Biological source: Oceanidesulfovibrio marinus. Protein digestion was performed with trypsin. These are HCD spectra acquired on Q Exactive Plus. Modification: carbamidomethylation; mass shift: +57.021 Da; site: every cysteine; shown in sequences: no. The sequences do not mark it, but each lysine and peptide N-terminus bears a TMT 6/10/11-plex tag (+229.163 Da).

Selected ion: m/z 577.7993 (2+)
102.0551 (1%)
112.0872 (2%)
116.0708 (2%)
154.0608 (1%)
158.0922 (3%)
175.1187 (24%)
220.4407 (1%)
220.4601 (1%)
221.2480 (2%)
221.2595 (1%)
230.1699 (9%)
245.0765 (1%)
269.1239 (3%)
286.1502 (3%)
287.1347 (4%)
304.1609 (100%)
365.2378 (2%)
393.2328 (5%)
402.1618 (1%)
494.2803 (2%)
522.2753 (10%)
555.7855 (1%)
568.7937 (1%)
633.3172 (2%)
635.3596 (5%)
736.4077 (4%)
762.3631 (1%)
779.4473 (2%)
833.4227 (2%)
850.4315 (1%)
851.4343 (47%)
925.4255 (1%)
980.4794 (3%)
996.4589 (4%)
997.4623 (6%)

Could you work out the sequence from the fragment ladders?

The precursor has m/z 577.7993 and charge 2+, which gives a neutral mass of 1153.584 Da.

We read the y series from the C-terminus, starting from water plus a proton (19.018):
y1 175.1187: +156.1009 = R
y2 304.1609: +129.0422 = E
y? 633.3172: +329.1563 = an unresolved gap
y? 762.3631: +129.0459 = E
Intact peptide (MH+) less the final y ion: 392.23 = Y with the terminal +229.16

Here is the b series, read from the N-terminus and starting from a proton (1.007):
b1 393.2328: +392.2255 = Y with the terminal +229.16
b2 522.2753: +129.0425 = E
b3 635.3596: +113.0843 = L/I
b4 736.4077: +101.0481 = T
b5 851.4343: +115.0266 = D
b6 980.4794: +129.0451 = E
Remainder from the last b ion to MH+ minus water: 156.10 = R

The matched peptide is YELTDER, calculated mass 1153.582 Da. Telling L from I takes more than these masses.

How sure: 98%
Fragment assignments:
175.1187 y1 +R
304.1609 y2 +E
633.3172 y5 +LTD
762.3631 y6 +E
393.2328 b1 +Y
522.2753 b2 +E
635.3596 b3 +L
736.4077 b4 +T
851.4343 b5 +D
980.4794 b6 +E
158.0922 y1-NH3
286.1502 y2-H2O
287.1347 y2-NH3
402.1618 y3-NH3
833.4227 b5-H2O
365.2378 a1
494.2803 a2
568.7937 parent-H2O^2+
245.0765 DE internal
102.0551 immonium E
112.0872 immonium R-NH3
230.1699 intact tag